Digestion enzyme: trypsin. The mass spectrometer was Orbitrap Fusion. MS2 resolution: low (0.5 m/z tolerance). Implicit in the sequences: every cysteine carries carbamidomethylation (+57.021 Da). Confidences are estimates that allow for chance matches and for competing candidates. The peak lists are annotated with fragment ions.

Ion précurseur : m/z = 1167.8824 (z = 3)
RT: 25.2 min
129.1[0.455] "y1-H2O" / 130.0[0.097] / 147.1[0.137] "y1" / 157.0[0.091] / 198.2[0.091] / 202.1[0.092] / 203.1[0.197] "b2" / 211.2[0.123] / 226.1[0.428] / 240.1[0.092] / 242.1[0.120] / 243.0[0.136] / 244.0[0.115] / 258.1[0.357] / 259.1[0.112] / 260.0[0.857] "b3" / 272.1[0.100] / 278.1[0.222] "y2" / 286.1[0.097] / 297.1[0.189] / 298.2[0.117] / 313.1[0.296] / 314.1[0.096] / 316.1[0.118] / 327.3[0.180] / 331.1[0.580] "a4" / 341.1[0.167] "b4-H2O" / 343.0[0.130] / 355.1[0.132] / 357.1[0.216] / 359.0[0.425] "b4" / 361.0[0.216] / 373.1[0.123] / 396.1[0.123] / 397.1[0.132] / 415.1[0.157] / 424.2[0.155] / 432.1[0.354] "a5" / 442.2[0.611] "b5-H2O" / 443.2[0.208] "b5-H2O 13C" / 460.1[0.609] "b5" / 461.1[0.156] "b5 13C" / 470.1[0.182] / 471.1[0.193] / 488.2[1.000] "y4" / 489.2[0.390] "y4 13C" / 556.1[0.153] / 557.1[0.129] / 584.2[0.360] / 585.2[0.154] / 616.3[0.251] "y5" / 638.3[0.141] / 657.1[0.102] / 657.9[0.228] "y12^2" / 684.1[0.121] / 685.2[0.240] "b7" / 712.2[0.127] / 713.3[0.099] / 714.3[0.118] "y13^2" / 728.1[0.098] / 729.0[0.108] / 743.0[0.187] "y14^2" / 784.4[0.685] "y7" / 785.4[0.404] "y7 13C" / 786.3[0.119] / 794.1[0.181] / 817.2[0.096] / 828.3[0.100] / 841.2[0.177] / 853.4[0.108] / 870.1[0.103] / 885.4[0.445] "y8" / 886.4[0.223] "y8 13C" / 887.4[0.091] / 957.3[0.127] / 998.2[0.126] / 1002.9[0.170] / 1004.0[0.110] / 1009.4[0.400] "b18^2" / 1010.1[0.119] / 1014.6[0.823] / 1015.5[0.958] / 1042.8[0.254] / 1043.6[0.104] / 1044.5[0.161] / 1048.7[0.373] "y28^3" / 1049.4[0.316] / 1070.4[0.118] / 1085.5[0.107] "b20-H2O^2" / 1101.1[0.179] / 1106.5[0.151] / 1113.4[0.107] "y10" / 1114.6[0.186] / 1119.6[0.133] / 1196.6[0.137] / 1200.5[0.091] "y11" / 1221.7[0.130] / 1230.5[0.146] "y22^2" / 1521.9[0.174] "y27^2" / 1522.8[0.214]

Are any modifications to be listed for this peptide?
None to report.

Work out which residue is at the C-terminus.
K, lysine.

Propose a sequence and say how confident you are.
SDGVTPQMNIQEDENEETGLNSVETPAKPLMK
Conf.: confident

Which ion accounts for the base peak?
The peak at m/z 488.2 comes from y4, that is, the last 4 residues (PLMK), charge 1+.

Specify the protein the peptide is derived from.
IP13307p (CG15415, Q4V527, Drosophila melanogaster), residues 577 to 608.

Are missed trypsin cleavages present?
The peptide contains none.